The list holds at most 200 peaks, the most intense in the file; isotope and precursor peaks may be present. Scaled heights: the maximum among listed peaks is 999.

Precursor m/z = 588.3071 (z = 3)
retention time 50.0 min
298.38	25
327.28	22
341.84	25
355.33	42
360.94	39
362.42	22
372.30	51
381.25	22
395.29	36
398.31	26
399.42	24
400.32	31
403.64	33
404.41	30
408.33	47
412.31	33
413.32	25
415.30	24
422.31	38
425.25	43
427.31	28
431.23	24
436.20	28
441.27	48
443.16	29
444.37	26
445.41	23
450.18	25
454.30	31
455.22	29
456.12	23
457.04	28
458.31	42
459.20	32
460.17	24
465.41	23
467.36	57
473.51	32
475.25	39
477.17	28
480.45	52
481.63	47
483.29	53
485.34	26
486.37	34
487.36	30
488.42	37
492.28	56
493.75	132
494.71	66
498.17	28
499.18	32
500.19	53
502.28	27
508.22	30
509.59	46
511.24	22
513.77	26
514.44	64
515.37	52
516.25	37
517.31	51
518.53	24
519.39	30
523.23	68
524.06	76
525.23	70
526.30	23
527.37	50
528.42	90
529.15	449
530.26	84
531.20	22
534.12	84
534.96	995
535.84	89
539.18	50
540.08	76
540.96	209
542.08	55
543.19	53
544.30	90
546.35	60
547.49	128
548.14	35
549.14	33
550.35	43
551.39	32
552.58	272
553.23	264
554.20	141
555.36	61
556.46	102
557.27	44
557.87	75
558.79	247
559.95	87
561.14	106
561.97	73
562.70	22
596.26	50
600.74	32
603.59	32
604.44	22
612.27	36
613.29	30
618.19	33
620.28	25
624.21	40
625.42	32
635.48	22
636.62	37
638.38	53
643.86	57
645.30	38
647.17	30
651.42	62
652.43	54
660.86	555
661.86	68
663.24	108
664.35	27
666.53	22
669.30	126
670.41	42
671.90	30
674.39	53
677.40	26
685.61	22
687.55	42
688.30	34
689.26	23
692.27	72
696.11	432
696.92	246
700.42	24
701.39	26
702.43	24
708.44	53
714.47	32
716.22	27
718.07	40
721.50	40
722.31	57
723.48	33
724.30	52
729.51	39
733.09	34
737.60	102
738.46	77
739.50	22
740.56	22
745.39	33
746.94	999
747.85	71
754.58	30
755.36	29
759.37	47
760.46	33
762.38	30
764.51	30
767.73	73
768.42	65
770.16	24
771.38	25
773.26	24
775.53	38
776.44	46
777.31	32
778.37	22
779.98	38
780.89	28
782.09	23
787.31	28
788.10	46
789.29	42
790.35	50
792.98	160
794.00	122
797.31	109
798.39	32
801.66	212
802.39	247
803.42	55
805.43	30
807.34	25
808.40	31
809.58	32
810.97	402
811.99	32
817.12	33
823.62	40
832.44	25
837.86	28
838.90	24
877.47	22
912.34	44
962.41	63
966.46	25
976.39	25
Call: AAQTAER[+10.0083]LDQDINATK[+8.0142]
Chance of being right: 99%
Modifications: a heavy SILAC label on R7 and a heavy SILAC label on K16 | Precursor error: +1.1 ppm | Explained intensity: 21% | Backbone bonds with an ion: 6 of 15 | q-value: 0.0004 | Organism: Homo sapiens | Measured neutral mass: 1761.899 Da | Order not fixed by the main ion series: E6-D9, D11-K16
Interpreted peaks:
- 540.96: y14^3+
- 660.86: y11^2+
- 669.30: y6
- 670.41: y6 iso1
- 696.11: y12^2+
- 746.94: y13^2+
- 797.31: y7
- 798.39: y7 iso1
- 810.97: y14^2+

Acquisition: The sample material stems from Homo sapiens. Sample conditions: strain: RPE-1; material: cell lysate; extract: GFP nanotrap immunoprecipitation; silac channels: GFP (light), GFP-SNX3 (medium), GFP-SNX12 (heavy). The proteins underwent trypsin digestion. Peptides were fragmented with CID and the spectra were recorded on LTQ Orbitrap Velos. Fragment tolerance: 0.5 m/z.